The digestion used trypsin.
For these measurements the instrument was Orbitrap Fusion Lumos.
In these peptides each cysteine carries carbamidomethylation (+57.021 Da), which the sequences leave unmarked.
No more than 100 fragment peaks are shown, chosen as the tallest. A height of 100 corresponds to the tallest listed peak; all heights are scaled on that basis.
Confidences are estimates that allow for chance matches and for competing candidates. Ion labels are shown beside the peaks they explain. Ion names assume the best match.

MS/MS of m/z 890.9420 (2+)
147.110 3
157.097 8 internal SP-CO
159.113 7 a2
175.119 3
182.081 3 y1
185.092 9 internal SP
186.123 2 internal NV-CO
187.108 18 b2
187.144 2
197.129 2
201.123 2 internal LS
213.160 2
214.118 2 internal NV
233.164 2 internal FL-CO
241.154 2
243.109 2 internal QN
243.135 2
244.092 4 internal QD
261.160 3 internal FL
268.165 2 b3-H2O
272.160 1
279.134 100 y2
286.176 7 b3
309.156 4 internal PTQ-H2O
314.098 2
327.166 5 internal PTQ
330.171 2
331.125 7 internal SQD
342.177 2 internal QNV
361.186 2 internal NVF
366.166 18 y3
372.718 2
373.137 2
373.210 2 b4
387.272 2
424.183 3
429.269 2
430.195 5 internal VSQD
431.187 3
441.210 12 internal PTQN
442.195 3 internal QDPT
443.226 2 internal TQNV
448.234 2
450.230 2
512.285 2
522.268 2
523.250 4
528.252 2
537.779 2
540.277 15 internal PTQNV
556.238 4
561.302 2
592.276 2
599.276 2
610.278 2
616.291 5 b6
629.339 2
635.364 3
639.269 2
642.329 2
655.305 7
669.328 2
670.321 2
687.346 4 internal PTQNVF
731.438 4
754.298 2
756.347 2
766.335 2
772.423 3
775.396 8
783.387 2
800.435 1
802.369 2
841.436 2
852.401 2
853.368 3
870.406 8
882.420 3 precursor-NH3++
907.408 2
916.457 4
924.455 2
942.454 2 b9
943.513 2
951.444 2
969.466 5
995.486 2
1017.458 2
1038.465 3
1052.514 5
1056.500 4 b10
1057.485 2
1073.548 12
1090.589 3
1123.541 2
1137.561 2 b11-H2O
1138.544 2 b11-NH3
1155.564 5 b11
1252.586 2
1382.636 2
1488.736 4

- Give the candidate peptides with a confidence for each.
  SVVSQDPTQNVFLSPY
Probability: 0.99

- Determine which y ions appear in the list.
  y1, y2 and y3.

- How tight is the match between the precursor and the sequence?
  The theoretical m/z is 890.9412, which gives an error of +0.9 ppm.

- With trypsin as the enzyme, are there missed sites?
  It has none.